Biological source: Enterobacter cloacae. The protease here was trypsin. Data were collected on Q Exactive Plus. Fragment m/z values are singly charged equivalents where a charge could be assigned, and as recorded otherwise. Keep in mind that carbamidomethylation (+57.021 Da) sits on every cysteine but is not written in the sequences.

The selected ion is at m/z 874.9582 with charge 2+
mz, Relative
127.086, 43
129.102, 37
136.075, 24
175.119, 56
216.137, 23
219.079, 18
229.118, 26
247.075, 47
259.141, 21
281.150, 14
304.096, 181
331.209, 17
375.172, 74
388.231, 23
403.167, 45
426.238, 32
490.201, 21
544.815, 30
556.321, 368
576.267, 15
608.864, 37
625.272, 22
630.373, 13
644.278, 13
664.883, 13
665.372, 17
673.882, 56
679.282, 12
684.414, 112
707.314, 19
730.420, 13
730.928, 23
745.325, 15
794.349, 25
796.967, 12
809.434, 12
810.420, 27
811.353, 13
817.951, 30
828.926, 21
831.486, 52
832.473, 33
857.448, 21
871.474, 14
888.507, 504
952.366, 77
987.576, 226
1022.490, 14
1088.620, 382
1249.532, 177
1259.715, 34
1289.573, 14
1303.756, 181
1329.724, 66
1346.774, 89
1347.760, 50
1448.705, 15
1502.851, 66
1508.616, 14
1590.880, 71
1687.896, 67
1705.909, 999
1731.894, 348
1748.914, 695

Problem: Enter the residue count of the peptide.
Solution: Its length is 17 residues.

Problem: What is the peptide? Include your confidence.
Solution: DMGVSK[+43.0058]TVGFKPAGGVR [0.90]

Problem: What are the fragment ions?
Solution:
175.119: y1
219.079: a2
247.075: b2
259.141: internal-SK[+43.0058]
304.096: b3
331.209: y3
375.172: a4
388.231: y4
403.167: b4
490.201: b5
544.815: y11^2
556.321: y6
644.278: b6-NH3
664.883: y13-H2O^2
665.372: y13-NH3^2
673.882: y13^2
684.414: y7
745.325: b7-NH3
831.486: y8
871.474: y9-NH3
888.507: y9
987.576: y10
1088.620: y11
1259.715: y12
1329.724: y13-NH3
1502.851: y15
1748.914: parent

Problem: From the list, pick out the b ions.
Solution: b2, b3, b4 and b5.

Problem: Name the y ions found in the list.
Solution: y1, y3, y4, y6, y7, y8, y9, y10, y11, y12, y13 and y15.